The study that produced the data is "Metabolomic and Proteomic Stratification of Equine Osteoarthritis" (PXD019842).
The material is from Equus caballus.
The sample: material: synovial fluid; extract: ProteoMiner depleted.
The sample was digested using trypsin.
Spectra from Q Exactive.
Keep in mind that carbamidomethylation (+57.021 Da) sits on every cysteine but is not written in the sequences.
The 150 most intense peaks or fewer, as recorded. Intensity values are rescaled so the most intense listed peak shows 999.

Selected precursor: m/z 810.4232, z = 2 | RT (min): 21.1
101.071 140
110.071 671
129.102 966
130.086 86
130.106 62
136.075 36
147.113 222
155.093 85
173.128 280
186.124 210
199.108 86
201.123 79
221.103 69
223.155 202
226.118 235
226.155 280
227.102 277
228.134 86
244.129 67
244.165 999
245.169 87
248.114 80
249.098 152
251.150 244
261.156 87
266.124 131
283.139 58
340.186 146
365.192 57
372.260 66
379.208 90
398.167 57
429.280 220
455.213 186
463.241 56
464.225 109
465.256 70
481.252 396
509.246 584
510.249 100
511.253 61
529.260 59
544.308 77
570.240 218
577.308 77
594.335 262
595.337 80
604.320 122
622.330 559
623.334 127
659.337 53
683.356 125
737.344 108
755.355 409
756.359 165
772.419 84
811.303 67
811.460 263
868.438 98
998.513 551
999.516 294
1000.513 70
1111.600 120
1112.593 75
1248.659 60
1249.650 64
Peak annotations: 147.113 = y1; 244.165 = y2; 372.260 = y3; 429.280 = y4; 544.308 = y5; 659.337 = y6; 772.419 = y7; 998.513 = y9; 1111.600 = y10; 1248.659 = y11; 244.129 = b3; 509.246 = b5; 622.330 = b6; 129.102 = y1-H2O; 130.086 = y1-NH3; 226.155 = y2-H2O; 226.118 = b3-H2O; 604.320 = b6-H2O; 481.252 = a5; 594.335 = a6; 186.124 = int. GK; 199.108 = int. PE-CO; 223.155 = int. HL-CO; 227.102 = int. PE; 228.134 = int. VQ; 251.150 = int. HL; 266.124 = int. QH; 340.186 = int. LPE; 365.192 = int. VQH; 379.208 = int. QHL; 455.213 = int. PELD; 570.240 = int. PELDD; 101.071 = imm Q; 110.071 = imm H; 130.106 = y1-H2O iso1; 245.169 = y2 iso1; 510.249 = b5 iso1; 511.253 = b5 iso2; 595.337 = a6 iso1; 623.334 = b6 iso1; 999.516 = y9 iso1; 1000.513 = y9 iso2
Top hit: GSVQHLPELDDGKPK
Confidence in the match: 99%
Next best: none
Modifications: none | Calculated monoisotopic mass: 1618.8315 Da | Intensity explained: 78% | Bonds covered: 11 of 14 | Protein: Fetuin B (FETUB, F6RRV1) | Position in protein: 288-302 | Observed mass: 1618.832 Da | Stretches of unproven order: G1-V3, P7-E8